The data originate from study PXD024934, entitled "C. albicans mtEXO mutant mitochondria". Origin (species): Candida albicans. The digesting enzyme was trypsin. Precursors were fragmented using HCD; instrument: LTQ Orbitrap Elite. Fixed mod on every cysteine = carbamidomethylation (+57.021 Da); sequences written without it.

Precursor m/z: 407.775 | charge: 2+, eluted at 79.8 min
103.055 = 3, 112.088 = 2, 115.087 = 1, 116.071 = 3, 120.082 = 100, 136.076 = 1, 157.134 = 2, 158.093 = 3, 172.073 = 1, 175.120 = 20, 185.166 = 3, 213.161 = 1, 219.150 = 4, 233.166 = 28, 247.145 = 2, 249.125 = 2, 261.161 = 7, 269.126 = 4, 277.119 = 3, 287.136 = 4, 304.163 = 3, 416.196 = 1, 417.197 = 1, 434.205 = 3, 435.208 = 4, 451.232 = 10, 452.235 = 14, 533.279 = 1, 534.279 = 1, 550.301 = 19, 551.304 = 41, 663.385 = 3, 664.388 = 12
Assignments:
| m/z | ion |
|---|---|
| 157.134 | a2 |
Peptide call: AILLSLGK
Chance of being right: 60%
Precursor neutral mass: 813.535 Da